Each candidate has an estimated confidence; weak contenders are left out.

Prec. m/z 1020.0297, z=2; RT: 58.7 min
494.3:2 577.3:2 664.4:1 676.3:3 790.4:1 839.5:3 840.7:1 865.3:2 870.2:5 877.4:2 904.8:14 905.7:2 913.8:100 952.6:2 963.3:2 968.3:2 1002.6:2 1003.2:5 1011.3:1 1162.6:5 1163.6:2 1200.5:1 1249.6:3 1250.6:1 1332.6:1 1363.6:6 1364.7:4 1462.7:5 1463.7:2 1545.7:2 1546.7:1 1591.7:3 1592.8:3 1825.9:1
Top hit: NVPHEVNSPILTEDFLSK
Match probability: 0.99
Mods: none
Molecular formula: C91H143N23O30
Share of listed intensity explained: 88%
Bond coverage: 10 of 17
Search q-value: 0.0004
Observed mass: 2038.045 Da
Ions assigned:
494.3 2 y4
577.3 2 b5
664.4 1 unknown
676.3 3 b6
790.4 1 b7
839.5 3 y7
840.7 1 unknown
865.3 2 unknown
870.2 5 unknown
877.4 2 b8
904.8 14 y16-H2O^2+
905.7 2 unknown
913.8 100 y16^2+
952.6 2 y8
963.3 2 y17^2+
968.3 2 unknown
1002.6 2 unknown
1003.2 5 unknown
1011.3 1 unknown
1162.6 5 y10
1163.6 2 y10 isotope
1200.5 1 b11
1249.6 3 y11
1250.6 1 y11 isotope
1332.6 1 unknown
1363.6 6 y12
1364.7 4 y12 isotope
1462.7 5 y13
1463.7 2 y13 isotope
1545.7 2 b14
1546.7 1 b14 isotope
1591.7 3 y14
1592.8 3 y14 isotope
1825.9 1 unknown

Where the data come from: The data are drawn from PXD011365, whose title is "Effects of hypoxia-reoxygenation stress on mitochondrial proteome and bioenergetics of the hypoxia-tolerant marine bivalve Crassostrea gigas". The sample was taken from Magallana gigas. Sample details: material: gill mitochondria. The peptides come from proteins digested with trypsin. The method of fragmentation was CID. Low-resolution MS/MS; allow 0.5 m/z on fragment masses.